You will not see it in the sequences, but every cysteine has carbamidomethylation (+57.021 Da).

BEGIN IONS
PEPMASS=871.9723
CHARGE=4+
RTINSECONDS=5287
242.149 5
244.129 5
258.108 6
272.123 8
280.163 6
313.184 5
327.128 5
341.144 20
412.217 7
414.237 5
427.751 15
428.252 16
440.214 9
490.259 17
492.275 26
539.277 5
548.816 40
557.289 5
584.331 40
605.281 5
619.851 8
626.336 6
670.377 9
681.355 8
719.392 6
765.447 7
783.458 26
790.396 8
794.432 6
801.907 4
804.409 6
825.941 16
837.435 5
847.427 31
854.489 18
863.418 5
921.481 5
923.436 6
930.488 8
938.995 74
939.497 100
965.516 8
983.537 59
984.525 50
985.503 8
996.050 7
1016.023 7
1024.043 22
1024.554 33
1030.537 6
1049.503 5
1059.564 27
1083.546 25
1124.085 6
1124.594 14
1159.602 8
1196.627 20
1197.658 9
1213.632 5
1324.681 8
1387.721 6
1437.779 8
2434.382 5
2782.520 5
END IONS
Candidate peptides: {"TPSASLLLAELAAEAGLPENVLQIVHGGKDTVDR": "fairly confident"}
PTMs: none
Molecular formula: C152H254N42O51
Error: +0.8 ppm
Intensity explained: 63%
Cleavages seen: 19 of 33
From protein: methylmalonate-semialdehyde dehydrogenase (CoA acylating) (PTTT1_LOCUS16600, A0A8J9S4K0)
Position in protein: 217-250
Protein's organism: Phaeodactylum tricornutum
Precursor neutral mass: 3483.860 Da
Ions assigned: int. LQ at 242.15, int. KD at 244.13, int. EAG at 258.11, int. AAE at 272.12, int. PEN at 341.14, int. PENV at 440.21, y4+ at 490.26, b6-H2O+ at 539.28, b6+ at 557.29, y5+ at 605.28, y17+++ at 626.34, b7+ at 670.38, int. PENVLQ at 681.36, y13++ at 719.39, b8-H2O+ at 765.45, b8+ at 783.46, y7+ at 790.40, y15++ at 825.94, y8+ at 847.43, b9+ at 854.49, y17-NH3++ at 930.49, y17++ at 939.00, y17++ 13C at 939.50, b10-H2O+ at 965.52, b10+ at 983.54, y19++ at 1024.04, y20++ at 1059.56, y10+ at 1083.55, y21++ at 1124.09, y21++ 13C at 1124.59, y22++ at 1159.60, y11+ at 1196.63, y12+ at 1324.68, y13+ at 1437.78

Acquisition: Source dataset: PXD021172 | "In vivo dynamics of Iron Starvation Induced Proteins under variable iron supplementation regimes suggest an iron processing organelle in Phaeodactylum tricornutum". Sample organism: Phaeodactylum tricornutum. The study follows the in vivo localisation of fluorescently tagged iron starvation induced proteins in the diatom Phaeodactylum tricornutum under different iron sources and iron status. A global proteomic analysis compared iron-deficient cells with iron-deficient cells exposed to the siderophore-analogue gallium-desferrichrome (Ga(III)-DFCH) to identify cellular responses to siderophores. Recorded for this sample: material: cells. For digestion, trypsin was used. Acquisition instrument: Q Exactive Plus.